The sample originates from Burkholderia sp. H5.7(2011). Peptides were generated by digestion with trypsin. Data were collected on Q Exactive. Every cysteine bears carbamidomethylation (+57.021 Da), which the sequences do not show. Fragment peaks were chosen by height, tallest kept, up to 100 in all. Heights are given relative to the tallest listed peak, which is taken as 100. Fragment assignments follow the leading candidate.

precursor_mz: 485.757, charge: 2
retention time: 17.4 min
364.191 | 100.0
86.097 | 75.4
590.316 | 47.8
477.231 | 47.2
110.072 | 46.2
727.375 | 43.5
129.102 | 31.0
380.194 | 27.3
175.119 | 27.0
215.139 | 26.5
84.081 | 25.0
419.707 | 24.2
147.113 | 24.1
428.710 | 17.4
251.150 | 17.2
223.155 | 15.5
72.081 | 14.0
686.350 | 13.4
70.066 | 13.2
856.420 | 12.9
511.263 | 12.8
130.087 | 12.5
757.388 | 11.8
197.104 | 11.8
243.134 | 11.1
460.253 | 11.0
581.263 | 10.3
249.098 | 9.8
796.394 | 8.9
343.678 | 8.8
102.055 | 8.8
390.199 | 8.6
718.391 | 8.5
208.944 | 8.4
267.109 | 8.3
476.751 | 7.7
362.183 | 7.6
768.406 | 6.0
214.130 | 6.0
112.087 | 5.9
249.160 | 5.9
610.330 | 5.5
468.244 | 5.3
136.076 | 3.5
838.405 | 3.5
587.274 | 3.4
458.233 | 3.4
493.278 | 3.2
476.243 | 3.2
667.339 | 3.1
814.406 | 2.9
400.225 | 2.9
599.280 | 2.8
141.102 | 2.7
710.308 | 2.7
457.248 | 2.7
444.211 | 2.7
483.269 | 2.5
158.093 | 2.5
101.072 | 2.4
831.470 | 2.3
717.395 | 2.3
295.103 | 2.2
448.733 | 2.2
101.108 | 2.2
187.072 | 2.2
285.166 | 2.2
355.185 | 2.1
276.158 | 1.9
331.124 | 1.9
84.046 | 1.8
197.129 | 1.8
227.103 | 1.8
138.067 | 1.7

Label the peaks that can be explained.
m/z 175.12: y1
m/z 460.25: y4
m/z 686.35: y6
m/z 343.68: y6²⁺
m/z 757.39: y7
m/z 457.25: y8²⁺
m/z 214.13: b2
m/z 285.17: b3
m/z 511.26: b5
m/z 610.33: b6
m/z 796.39: b8
m/z 158.09: y1-NH3
m/z 448.73: y8-NH3²⁺
m/z 197.10: b2-NH3
m/z 483.27: a5
m/z 768.41: a8
m/z 476.75: p-H2O²⁺
m/z 70.07: imm P
m/z 72.08: imm V
m/z 84.05: imm E-H2O
m/z 102.06: imm E
m/z 112.09: imm R-NH3

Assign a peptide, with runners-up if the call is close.
GRAPEVGER
Certainty: fairly high, 95%
Other contenders: nothing close
Another precursor seems to contribute: IEHLSGGEK (2+, m/z 485.25): y1 147.11, b2 243.13, y2 276.16, b3 380.19, y4 390.20, y5 477.23, b4 493.28, y6 590.32, y7 727.38, y8 856.42